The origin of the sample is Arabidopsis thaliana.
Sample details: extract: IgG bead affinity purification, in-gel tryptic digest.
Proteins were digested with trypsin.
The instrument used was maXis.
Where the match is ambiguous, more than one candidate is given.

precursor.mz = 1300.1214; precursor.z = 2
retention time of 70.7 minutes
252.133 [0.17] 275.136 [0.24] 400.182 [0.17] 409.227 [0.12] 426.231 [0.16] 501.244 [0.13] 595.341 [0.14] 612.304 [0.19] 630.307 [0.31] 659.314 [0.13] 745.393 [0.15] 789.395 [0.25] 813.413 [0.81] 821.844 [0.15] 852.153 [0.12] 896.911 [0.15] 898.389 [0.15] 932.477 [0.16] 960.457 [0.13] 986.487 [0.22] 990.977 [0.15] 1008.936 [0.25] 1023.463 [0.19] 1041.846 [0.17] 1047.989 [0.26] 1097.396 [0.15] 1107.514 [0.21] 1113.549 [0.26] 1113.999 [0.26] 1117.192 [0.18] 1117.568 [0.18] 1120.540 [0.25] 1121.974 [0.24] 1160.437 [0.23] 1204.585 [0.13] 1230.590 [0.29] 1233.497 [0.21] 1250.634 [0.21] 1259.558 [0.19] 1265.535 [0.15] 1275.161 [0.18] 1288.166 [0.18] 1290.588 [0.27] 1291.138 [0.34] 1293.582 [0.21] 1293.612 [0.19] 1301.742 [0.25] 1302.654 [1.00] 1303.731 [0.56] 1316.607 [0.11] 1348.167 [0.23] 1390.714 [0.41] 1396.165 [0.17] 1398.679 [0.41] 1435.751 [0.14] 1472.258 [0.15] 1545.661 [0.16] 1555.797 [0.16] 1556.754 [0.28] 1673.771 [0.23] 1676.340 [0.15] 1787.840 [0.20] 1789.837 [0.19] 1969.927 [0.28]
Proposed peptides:
#1 SSVDIQPEWNM[Oxidation]LEQIPFSTFSK	0.60
#2 something else	0.40
Peaks accounted for: b6-H2O = 612.304, b6 = 630.307, y7 = 813.413, y20-NH3(2+) = 1204.585, b13 = 1545.661, y16 = 1969.927